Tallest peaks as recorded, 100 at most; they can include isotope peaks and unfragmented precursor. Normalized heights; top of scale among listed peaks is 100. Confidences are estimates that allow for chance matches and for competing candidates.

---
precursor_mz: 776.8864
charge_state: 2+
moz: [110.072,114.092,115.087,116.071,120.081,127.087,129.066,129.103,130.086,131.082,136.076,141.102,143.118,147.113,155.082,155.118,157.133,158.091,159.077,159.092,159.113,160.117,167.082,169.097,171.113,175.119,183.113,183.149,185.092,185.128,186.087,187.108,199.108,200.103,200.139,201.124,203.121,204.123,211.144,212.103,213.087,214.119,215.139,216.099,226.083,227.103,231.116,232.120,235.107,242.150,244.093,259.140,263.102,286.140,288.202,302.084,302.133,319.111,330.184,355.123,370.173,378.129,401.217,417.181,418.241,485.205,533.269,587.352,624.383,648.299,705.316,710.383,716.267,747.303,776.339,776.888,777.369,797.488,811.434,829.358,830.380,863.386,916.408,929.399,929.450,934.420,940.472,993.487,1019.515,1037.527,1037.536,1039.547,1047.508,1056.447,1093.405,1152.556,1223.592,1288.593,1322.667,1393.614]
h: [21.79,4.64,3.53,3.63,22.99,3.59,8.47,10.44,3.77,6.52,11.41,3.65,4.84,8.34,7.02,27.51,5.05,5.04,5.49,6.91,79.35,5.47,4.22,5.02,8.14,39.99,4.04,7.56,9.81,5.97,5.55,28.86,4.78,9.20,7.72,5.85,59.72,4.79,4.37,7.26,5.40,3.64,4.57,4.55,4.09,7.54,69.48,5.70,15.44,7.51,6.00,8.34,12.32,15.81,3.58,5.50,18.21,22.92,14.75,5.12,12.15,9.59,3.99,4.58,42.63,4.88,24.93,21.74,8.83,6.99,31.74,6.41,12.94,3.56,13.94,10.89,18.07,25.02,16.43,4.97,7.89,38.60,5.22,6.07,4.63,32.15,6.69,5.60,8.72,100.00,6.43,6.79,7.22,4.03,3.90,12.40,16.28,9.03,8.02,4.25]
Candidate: VMVADPETSFTSLR - firm
Elemental formula: C67H109N17O23S
Bond coverage: 9 of 13
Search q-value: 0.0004
Residues the ladder does not order: V1-M2, S9-S12
Peaks accounted for:
1037.53,y9
231.12,b2
203.12,a2
175.12,y1
120.08,imm F
811.43,y7
1223.59,y11
286.14,int. VAD
330.18,b3
1152.56,y10
776.89,precursor^2
1019.52,y9-18
1322.67,y12
940.47,y8
710.38,y6
232.12,b2+i
158.09,y1-17
204.12,a2+i
417.18,int. MVAD
401.22,b4
288.20,y2

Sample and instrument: Species in the dataset: Spodoptera frugiperda and Trichoplusia ni. The proteins had been digested by trypsin. These are deconvoluted peaks, so an ion of higher charge, the precursor included, can appear at its 1+ m/z.